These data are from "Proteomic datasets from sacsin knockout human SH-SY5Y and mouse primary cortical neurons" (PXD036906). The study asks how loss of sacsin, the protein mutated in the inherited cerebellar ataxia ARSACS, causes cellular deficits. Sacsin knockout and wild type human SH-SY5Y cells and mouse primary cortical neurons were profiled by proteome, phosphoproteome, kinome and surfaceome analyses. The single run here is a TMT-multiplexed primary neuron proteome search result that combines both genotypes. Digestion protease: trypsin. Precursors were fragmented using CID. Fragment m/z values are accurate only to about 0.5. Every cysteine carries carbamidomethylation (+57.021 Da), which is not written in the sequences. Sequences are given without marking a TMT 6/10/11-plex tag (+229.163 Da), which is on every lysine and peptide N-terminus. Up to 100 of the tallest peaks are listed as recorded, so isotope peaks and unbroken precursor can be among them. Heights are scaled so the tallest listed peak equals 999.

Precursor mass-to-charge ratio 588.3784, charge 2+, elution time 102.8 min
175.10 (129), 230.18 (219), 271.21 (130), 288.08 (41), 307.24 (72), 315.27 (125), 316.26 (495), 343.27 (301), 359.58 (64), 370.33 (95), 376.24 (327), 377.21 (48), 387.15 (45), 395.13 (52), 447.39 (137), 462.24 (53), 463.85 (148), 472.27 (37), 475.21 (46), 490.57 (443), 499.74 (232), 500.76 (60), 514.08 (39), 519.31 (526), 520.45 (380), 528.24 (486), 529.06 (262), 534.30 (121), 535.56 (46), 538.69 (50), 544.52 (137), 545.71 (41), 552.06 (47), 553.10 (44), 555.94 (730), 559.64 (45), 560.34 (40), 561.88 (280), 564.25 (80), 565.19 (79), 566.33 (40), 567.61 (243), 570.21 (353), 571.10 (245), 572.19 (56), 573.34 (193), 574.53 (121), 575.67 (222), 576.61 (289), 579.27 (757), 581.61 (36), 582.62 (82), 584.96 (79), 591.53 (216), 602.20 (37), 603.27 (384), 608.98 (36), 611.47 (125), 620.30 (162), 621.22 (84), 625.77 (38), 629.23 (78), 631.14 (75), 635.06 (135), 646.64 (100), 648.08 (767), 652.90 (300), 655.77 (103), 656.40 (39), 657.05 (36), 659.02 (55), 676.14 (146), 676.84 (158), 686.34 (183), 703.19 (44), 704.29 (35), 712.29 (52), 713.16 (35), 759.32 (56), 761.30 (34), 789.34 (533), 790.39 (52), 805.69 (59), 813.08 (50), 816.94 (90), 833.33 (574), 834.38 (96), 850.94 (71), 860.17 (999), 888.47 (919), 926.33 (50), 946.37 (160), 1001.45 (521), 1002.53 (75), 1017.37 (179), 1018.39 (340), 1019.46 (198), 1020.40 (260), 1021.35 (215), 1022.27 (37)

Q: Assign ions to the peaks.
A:
ion	m/z
y1 +R	175.10
y2 +L	288.08
y3 +V	387.15
y4 +W	573.34
y5 +I	686.34
y6 +F	833.33
b1 +L	343.27
b3 +FI	603.27
b4 +W	789.34
b5 +V	888.47
b6 +L	1001.45
b2-H2O	472.27
a1	315.27
a2	462.24
p-H2O²⁺	579.27
b4 isotope	790.39
y6 isotope	834.38
b6 isotope	1002.53

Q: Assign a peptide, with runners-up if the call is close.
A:
* LFIWVLR (0.98)

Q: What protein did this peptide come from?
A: GDP-L-fucose synthase (Gfus, P23591), residues 226 to 232.